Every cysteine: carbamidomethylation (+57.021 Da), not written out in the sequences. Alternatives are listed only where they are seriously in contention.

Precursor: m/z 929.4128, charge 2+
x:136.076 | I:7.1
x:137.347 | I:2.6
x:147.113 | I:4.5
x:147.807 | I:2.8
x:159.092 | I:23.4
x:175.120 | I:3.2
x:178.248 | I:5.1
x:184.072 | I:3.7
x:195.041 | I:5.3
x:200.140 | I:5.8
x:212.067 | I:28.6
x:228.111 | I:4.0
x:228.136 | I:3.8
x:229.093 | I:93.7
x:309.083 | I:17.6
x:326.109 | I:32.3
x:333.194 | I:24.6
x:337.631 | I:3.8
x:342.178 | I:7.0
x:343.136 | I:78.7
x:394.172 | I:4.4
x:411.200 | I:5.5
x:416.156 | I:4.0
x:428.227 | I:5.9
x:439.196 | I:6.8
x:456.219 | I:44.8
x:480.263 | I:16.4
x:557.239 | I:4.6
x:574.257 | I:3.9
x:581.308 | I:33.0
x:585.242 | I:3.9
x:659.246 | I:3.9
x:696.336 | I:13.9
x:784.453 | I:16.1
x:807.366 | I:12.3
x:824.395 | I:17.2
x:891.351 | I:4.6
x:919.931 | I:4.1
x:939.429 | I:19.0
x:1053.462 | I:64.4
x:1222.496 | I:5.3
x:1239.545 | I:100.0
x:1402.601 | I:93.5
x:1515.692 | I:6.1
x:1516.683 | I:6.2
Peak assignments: [(147.113, "y1 +K"), (333.194, "y2 +W"), (480.263, "y3 +F"), (581.308, "y4 +T"), (696.336, "y5 +D"), (824.395, "y6 +Q"), (939.429, "y7 +D"), (1053.462, "y8 +N"), (1239.545, "y9 +W"), (1402.601, "y10 +Y"), (1515.692, "y11 +L"), (229.093, "b2 +NN"), (343.136, "b3 +N"), (456.219, "b4 +L"), (807.366, "y6-NH3"), (212.067, "b2-NH3"), (326.109, "b3-NH3"), (439.196, "b4-NH3"), (428.227, "a4"), (200.140, "internal NL-CO"), (228.136, "internal NL"), (342.178, "internal NNL"), (416.156, "internal WND"), (136.076, "imm(Y)"), (159.092, "imm(W)"), (1516.683, "y11 iso1")]
Likeliest peptide: NNNLYWNDQDTFWK (prob. 99%)
Modified residues: none; Calculated monoisotopic mass: 1856.8118 Da; Precursor mass error: -0.4 ppm; Bonds covered: 12 of 13; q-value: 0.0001; Observed mass: 1856.811 Da; Order not shown by the fragments: none

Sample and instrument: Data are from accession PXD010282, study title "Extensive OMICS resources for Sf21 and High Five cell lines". The study's record names Spodoptera frugiperda and Trichoplusia ni. The sample: strain: High Five; material: cells; extract: tryptic peptides, high pH reversed-phase prefractionated; method: MaxQuant Andromeda peak list, HCD FTMS. Proteolytic enzyme: trypsin. Processing: isotope clusters collapsed and converted to charge 1; other peaks left as measured.